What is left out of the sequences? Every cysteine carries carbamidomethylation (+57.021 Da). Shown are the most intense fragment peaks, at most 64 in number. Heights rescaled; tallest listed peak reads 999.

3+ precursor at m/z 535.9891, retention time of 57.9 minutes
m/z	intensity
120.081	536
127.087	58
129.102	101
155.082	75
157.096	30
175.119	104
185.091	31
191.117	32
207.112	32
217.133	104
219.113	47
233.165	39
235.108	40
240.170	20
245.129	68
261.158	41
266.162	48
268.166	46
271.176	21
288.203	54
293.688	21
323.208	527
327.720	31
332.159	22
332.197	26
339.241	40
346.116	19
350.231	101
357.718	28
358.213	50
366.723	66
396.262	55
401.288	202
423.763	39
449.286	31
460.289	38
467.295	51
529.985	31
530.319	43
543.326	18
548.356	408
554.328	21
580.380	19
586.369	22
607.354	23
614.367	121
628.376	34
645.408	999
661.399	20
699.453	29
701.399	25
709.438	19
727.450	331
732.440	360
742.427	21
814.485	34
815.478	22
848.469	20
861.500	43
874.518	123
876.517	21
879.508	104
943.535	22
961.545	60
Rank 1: GPLKAFLFSPFLLR 0.99
Mods: none; Chemical formula: C81H124N18O16; Bonds covered: 12 of 13; Stretches of unproven order: G1-P2
Assigned peaks:
645.41	y5+
120.08	F immonium
323.21	y5++
548.36	y4+
732.44	y6+
727.45	b7+
401.29	y3+
874.52	b8+
614.37	b6+
217.13	internal PF-CO
175.12	y1+
879.51	y7+
155.08	b2+
245.13	internal PF
366.72	y6++
961.55	b9+
127.09	a2+
396.26	b4+
288.20	y2+
467.30	b5+
358.21	y6-NH3++
219.11	internal AF
268.17	b3+
861.50	y7-H2O+
530.32	parent-NH3+++
261.16	internal FL
339.24	internal PLK
235.11	internal FS
233.17	internal FL-CO
460.29	internal LKAF
628.38	y5-NH3+
191.12	internal AF-CO
207.11	internal FS-CO
185.09	internal SP
529.99	parent-H2O+++
449.29	b5-H2O+
157.10	internal SP-CO
699.45	a7+
357.72	y6-H2O++
332.20	internal AFL
943.54	b9-H2O+
586.37	a6+
332.16	internal FSP
271.18	y2-NH3+
240.17	a3+
709.44	b7-H2O+

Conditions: Fragmentation was done with HCD. Material: synthetic peptides.